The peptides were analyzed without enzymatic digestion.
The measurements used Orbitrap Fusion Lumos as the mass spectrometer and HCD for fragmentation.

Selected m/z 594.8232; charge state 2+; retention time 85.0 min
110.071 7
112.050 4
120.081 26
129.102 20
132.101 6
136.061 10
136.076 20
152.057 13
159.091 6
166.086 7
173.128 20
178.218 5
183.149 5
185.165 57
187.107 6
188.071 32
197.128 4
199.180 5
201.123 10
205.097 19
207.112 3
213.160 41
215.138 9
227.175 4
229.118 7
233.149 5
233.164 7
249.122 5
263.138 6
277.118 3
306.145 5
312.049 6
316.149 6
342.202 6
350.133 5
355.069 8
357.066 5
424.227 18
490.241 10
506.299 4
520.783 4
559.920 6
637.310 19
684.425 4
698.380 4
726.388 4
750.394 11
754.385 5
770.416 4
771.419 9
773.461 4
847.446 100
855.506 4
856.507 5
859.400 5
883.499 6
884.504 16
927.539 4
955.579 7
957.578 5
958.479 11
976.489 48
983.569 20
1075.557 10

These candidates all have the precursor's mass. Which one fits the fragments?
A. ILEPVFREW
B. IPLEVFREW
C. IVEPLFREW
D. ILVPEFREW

IVEPLFREW (C). How many b and y ions match? 6 for A, 5 for B, 11 for C and 6 for D.

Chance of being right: 99%
Fragment matches:
205.097	y1
490.241	y3
637.310	y4
750.394	y5
847.446	y6
424.227	y6++
976.489	y7
1075.557	y8
213.160	b2
342.202	b3
855.506	b7
958.479	y7-H2O
185.165	a2
201.123	int. VE-CO
229.118	int. VE
120.081	immonium F
159.091	immonium W